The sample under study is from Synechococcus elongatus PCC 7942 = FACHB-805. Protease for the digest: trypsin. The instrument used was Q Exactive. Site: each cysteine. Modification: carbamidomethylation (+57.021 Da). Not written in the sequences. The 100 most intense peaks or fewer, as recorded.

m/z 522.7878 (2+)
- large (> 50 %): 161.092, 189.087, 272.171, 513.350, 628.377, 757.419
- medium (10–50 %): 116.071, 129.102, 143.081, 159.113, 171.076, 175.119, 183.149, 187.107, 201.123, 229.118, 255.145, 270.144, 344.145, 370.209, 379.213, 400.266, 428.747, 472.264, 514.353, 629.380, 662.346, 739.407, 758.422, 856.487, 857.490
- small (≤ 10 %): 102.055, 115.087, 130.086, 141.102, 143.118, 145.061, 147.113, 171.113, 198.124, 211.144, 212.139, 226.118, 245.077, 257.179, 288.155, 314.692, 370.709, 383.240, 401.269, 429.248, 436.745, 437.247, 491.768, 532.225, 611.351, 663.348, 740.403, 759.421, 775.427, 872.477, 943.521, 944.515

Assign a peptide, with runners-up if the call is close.
TSVEDIKPR
Probability: 99%
Lower-ranked matches: none

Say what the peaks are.
757.419 = y6 | 513.350 = y4 | 161.092 = a2 | 628.377 = y5 | 189.087 = b2 | 272.171 = y2 | 758.422 = y6 M+1 | 856.487 = y7 | 159.113 = int(SV-CO) | 270.144 = b3-H2O | 400.266 = y3 | 171.076 = b2-H2O | 629.380 = y5 M+1 | 514.353 = y4 M+1 | 857.490 = y7 M+1 | 175.119 = y1 | 201.123 = int(VE-CO) | 187.107 = int(SV) | 229.118 = int(VE) | 379.213 = y6^2+ | 428.747 = y7^2+ | 344.145 = int(VED) | 255.145 = y2-NH3 | 370.209 = y6-H2O^2+ | 739.407 = y6-H2O | 472.264 = y8^2+ | 943.521 = y8 | 429.248 = y7^2+ M+1 | 245.077 = int(ED) | 257.179 = y4^2+ | 314.692 = y5^2+ | 611.351 = y5-NH3 | 370.709 = y6-H2O^2+ M+1 | 102.055 = imm E | 759.421 = y6 M+2 | 288.155 = b3 | 383.240 = y3-NH3 | 401.269 = y3 M+1 | 532.225 = b5

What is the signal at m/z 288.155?
At m/z 288.155: b3, corresponding to the first 3 residues (TSV), charge 1+.

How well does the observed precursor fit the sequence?
The error is -0.1 ppm, given a calculated m/z of 522.7878.